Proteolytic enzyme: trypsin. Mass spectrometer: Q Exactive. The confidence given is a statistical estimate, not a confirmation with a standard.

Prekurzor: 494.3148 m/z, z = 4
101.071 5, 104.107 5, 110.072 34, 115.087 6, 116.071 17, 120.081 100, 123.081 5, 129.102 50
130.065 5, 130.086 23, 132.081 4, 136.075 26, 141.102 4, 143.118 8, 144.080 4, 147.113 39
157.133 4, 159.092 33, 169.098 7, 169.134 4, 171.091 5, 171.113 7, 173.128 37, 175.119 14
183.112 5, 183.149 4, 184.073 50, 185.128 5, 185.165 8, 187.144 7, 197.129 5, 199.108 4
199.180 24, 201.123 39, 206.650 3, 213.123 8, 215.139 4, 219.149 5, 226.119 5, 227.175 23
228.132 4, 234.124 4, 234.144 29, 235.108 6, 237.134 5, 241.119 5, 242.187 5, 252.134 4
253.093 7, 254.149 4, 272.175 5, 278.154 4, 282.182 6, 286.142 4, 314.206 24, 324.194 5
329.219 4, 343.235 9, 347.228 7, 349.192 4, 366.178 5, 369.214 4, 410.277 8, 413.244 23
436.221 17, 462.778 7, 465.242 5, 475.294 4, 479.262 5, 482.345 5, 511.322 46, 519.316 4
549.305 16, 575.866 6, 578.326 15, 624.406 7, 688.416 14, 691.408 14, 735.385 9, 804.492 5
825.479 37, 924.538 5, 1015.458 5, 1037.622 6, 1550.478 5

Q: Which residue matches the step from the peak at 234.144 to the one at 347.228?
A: The residue matching the gap of 113.084 is leucine or isoleucine (L/I), residue mass 113.084.

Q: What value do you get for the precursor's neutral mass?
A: The m/z less the proton mass (1.00728), all multiplied by 4, is 1973.230 Da.

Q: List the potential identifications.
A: KLTPALSLLLVHDLLLSK
Certainty: confident
Alternative assignments: n/a

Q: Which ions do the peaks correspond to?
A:
110.072 H immonium
129.102 y1-H2O
130.086 y1-NH3
147.113 y1
234.144 y2
242.187 b2
282.182 int. PAL
314.206 int. LSL
329.219 y3-H2O
343.235 b3
347.228 y3
366.178 int. HDL
369.214 int. PALS
413.244 y7^2
462.778 y8^2
465.242 int. LVHD
479.262 int. HDLL
511.322 b5
519.316 y9^2
575.866 y10^2
624.406 b6
688.416 y6
825.479 y7
924.538 y8
1037.622 y9

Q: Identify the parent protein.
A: NOL1/NOP2/Sun domain family protein (NCU00308, Q7RZQ6), residues 70 to 87.

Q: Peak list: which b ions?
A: b2, b3, b5 and b6.

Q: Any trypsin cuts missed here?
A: The missed-cleavage count is 1, with no cut after K1.

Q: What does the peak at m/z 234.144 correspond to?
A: m/z 234.144 is identified as y2, representing the last 2 residues (SK), charge 1+.